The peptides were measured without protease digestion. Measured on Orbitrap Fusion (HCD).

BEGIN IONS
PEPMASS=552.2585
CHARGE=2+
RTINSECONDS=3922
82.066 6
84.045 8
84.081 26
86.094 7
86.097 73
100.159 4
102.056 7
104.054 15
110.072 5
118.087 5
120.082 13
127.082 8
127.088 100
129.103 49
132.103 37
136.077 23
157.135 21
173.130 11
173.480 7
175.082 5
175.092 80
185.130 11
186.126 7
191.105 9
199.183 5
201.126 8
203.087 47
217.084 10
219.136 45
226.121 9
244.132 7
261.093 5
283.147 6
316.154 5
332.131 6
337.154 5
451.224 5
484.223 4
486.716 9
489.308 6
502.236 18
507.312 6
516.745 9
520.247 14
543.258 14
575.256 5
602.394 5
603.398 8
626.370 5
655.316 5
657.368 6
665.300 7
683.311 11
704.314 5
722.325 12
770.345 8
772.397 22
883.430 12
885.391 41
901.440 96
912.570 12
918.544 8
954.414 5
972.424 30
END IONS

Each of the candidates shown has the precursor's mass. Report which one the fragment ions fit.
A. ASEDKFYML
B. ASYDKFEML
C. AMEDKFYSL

C (AMEDKFYSL). b and y ion matches: 4 for A, 4 for B and 14 for C.

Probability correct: 0.99
Assignments:
132.103: y1
219.136: y2
657.368: y5
772.397: y6
901.440: y7
451.224: y7^2+
516.745: y8^2+
203.087: b2
332.131: b3
575.256: b5
722.325: b6
885.391: b7
972.424: b8
486.716: b8^2+
201.126: y2-18
883.430: y7-18
704.314: b6-18
954.414: b8-18
175.092: a2
543.258: precursor-18^2+
244.132: int(DK)
261.093: int(ME)
520.247: int(EDKF)
84.045: immonium E-18
84.081: immonium K-17
86.097: immonium L/I
102.056: immonium E
104.054: immonium M
120.082: immonium F
136.077: immonium Y